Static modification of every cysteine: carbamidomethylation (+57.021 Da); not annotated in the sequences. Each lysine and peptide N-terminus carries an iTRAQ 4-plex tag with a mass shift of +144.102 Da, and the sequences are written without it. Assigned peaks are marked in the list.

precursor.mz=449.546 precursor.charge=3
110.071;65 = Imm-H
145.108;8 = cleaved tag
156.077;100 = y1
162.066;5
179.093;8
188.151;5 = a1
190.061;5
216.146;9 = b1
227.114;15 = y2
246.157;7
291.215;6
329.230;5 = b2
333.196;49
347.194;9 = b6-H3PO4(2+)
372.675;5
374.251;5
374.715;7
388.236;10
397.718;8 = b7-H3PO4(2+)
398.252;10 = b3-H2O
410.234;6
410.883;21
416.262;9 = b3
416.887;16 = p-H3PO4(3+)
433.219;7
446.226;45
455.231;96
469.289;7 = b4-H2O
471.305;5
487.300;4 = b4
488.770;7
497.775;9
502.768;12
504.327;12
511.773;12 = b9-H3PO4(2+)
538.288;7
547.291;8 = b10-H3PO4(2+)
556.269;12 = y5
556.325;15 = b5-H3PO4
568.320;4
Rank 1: ALSAS(ph)HTDLAH [fairly high]; else ALS(ph)ASHTDLAH [very low]
Molecular formula: C51[13C]3H88N16[15N]O21P | Matched intensity: 48% | Cleavages seen: 7 of 10 | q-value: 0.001 | Residues whose order the peaks leave open: S5-H6, T7-L9

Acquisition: In terms of species, the sample is from Homo sapiens. Sample details: strain: HCT116; material: cells; extract: IMAC phosphopeptide enrichment; itraq mix: metastatic clone (116, 117) and non-metastatic parent clone (114, 115). For digestion, trypsin was used. Run on LTQ Orbitrap Velos.